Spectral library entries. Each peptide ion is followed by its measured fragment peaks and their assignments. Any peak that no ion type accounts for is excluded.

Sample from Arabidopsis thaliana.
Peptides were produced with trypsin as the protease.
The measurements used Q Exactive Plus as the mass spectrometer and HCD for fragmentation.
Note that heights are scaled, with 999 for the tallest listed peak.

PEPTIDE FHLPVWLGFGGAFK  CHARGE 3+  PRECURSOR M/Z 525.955
* 110.071 70 <Imm-H>
* 120.080 500 <Imm-F>
* 129.102 115 <y(1)-H2O>
* 130.085 50 <y(1)-NH3>
* 147.112 106 <y(1)>
* 159.091 734 <Imm-W>
* 177.101 104 <int GF-CO>
* 205.096 46 <int GF>
* 285.133 279 <b(2)>
* 294.179 215 <y(2)>
* 333.153 46 <int FGGA>
* 365.216 53 <y(3)>
* 383.206 50 <int PVW>
* 390.712 53 <b(6)++>
* 398.216 490 <b(3)>
* 422.237 86 <y(4)>
* 479.258 331 <y(5)>
* 594.336 380 <b(5)>
* 626.326 196 <y(6)>
* 683.347 999 <y(7)>
* 752.424 104 <a(6)>
* 780.414 307 <b(6)>
* 796.432 231 <y(8)>
ID confidence: near certain

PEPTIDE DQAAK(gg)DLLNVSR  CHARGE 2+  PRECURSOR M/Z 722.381
* 101.071 147 <Imm-Q>
* 175.119 385 <y(1)>
* 199.180 478 <int LL-CO>
* 227.175 380 <int LL>
* 244.092 999 <b(2)>
* 262.151 481 <y(2)>
* 315.129 712 <b(3)>
* 361.222 182 <y(3)>
* 385.220 160 <int AAK(gg)>
* 386.167 201 <b(4)>
* 475.262 400 <y(4)>
* 529.800 204 <y(8)++>
* 565.323 219 <y(9)++>
* 588.343 377 <y(5)>
* 600.837 287 <y(10)++>
* 656.360 230 <y(11)-NH3++>
* 701.431 372 <y(6)>
* 713.379 214 <precursor-H2O++>
* 713.874 243 <precursor-NH3++>
* 816.455 951 <y(7)>
* 1058.595 535 <y(8)>
* 1129.632 593 <y(9)>
* 1200.673 450 <y(10)>
ID confidence: near certain

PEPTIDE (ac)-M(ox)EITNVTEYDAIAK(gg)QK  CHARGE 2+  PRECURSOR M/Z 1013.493
* 129.102 101 <y(1)-H2O>
* 130.087 84 <y(1)-NH3>
* 136.076 119 <Imm-Y>
* 147.113 114 <y(1)>
* 187.144 81 <int IT-CO>
* 190.053 566 <b(1)>
* 215.139 263 <int IT>
* 255.098 99 <b(2)-CH4SO>
* 258.144 105 <y(2)-NH3>
* 275.171 100 <y(2)>
* 315.165 105 <int TNV>
* 319.095 776 <b(2)>
* 404.185 353 <a(3)>
* 432.180 603 <b(3)>
* 515.216 250 <b(4)-H2O>
* 517.309 228 <y(3)>
* 533.223 301 <b(4)>
* 588.343 430 <y(4)>
* 629.262 94 <b(5)-H2O>
* 701.433 99 <y(5)>
* 746.338 748 <b(6)>
* 772.464 193 <y(6)>
* 887.491 239 <y(7)>
* 1050.552 384 <y(8)>
* 1179.591 220 <y(9)>
* 1280.645 999 <y(10)>
* 1379.705 201 <y(11)>
* 1493.740 226 <y(12)>
* 1594.792 373 <y(13)>
ID confidence: near certain

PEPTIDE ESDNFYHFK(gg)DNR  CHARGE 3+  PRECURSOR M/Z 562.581
* 102.055 350 <a(1)>
* 110.071 851 <Imm-H>
* 120.081 605 <Imm-F>
* 136.075 604 <Imm-Y>
* 175.119 336 <y(1)>
* 189.086 177 <a(2)>
* 199.071 285 <b(2)-H2O>
* 230.077 218 <int DN>
* 289.161 999 <y(2)>
* 301.130 282 <int YH>
* 404.190 199 <y(3)>
* 448.200 145 <int FYH>
* 465.730 735 <y(6)++>
* 547.262 674 <y(7)++>
* 620.796 472 <y(8)++>
* 646.329 253 <y(4)>
* 669.304 261 <y(9)-NH3++>
* 677.816 228 <y(9)++>
* 678.314 231 <y(9)++ M+1>
* 726.821 218 <y(10)-NH3++>
* 735.328 213 <y(10)++>
* 778.840 156 <y(11)++>
* 793.393 625 <y(5)>
* 930.450 291 <y(6)>
ID confidence: near certain